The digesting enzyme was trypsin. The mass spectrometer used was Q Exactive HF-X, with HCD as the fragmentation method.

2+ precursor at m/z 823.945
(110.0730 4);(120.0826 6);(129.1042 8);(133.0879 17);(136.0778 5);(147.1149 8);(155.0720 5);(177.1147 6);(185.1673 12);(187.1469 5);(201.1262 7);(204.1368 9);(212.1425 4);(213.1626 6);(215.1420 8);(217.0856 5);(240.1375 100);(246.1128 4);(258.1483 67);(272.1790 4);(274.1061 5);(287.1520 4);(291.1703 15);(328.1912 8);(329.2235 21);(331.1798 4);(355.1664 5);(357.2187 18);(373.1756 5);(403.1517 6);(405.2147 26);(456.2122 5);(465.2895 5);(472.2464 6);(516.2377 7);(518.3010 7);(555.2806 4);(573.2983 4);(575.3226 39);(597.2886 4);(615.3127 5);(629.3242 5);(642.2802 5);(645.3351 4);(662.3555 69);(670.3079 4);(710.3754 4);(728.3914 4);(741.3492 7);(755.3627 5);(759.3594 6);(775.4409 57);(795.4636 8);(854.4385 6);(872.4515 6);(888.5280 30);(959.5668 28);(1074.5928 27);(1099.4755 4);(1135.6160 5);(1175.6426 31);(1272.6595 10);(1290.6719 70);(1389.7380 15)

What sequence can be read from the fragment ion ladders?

Precursor (2+) at m/z 823.945: neutral mass 1645.875 Da.

y-ion ladder, read starting at the C-terminus, from H2O plus a proton (19.018):
y1 147.1149: +128.0971 = K
y2 204.1368: +57.0219 = G
y3 291.1703: +87.0335 = S
y4 405.2147: +114.0444 = N
y5 518.3010: +113.0863 = L/I
y6 575.3226: +57.0216 = G
y7 662.3555: +87.0329 = S
y8 775.4409: +113.0854 = L/I
y9 888.5280: +113.0871 = L/I
y10 959.5668: +71.0388 = A
y11 1074.5928: +115.0260 = D
y12 1175.6426: +101.0498 = T
y13 1290.6719: +115.0293 = D
y14 1389.7380: +99.0661 = V
The gap from the last y ion to the whole peptide (MH+) is 257.14, which corresponds to tentatively E + K, or R + T, order unknown

The b-ion series, read from the N-terminus, with a start of 1.007 (one proton):
b? 258.1483: +257.1410 = tentatively E + K, or R + T, order unknown
b? 357.2187: +99.0704 = V
b? 472.2464: +115.0277 = D
b? 573.2983: +101.0519 = T
b? 759.3594: +186.0611 = tentatively W, or A + D, or E + G, order unknown
b? 872.4515: +113.0921 = L/I

Together the steps give {257.1410}VDTDALLSGLNSGK, with each open stretch written as its mass. L = Leu or Ile.

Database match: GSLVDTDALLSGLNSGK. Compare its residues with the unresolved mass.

257.1410 = GSL (calculated 257.138)
Calculated mass 1645.852 Da; observed 1645.875 Da.

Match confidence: 99%
Labelled peaks: 240.1375 is b3-H2O; 1290.6719 is y13; 662.3555 is y7; 258.1483 is b3; 775.4409 is y8; 575.3226 is y6; 1175.6426 is y12; 888.5280 is y9; 959.5668 is y10; 1074.5928 is y11; 405.2147 is y4; 329.2235 is a4; 357.2187 is b4; 1389.7380 is y14; 291.1703 is y3; 185.1673 is internal LV-CO; 1272.6595 is y13-H2O; 204.1368 is y2; 129.1042 is y1-H2O; 147.1149 is y1; 328.1912 is internal LVD; 518.3010 is y5; 741.3492 is b8-H2O; 201.1262 is internal SL; 403.1517 is internal DTDA; 213.1626 is internal LV; 472.2464 is b5; 759.3594 is b8; 872.4515 is b9; 854.4385 is b9-H2O; 217.0856 is internal DT; 573.2983 is b6; 555.2806 is b6-H2O; 645.3351 is y7-NH3; 670.3079 is b7-H2O